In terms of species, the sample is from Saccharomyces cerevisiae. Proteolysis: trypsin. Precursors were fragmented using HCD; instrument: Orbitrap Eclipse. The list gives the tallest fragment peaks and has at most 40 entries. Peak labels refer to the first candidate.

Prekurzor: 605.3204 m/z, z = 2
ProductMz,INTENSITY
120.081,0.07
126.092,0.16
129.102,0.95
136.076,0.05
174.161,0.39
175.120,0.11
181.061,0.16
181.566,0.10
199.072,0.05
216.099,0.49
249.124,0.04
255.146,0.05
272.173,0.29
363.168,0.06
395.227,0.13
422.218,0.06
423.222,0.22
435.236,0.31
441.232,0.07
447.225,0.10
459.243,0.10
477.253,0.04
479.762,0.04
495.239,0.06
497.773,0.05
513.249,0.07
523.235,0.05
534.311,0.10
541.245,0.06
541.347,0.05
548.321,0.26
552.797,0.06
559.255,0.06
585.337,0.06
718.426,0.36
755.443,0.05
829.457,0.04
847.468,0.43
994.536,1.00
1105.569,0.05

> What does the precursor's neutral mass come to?
Take the m/z, subtract 1.00728, multiply what remains by 2, and you get 1208.626 Da.

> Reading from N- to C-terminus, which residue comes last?
It is arginine (R).

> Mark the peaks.
175.120 is y1; 272.173 is y2; 435.236 is y3; 548.321 is y4; 718.426 is y5; 847.468 is y6; 994.536 is y7; 497.773 is y7++; 216.099 is b2; 363.168 is b3; 255.146 is y2-NH3; 829.457 is y6-H2O; 1105.569 is y8-NH3; 552.797 is y8-H2O++; 199.072 is b2-NH3; 447.225 is internal-FEK[+42.0106]; 120.081 is imm F; 126.092 is imm K(ac)-NH3; 136.076 is imm Y

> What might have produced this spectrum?
1) SQFEK[+42.0106]IYPR (0.99)

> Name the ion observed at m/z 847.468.
m/z: 847.468 | Ion: y6 | Description: the last 6 residues (EKIYPR), charge 1+

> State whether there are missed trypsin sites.
No site was missed.

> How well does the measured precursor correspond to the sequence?
Theoretical m/z 605.3168; mass error +6.0 ppm.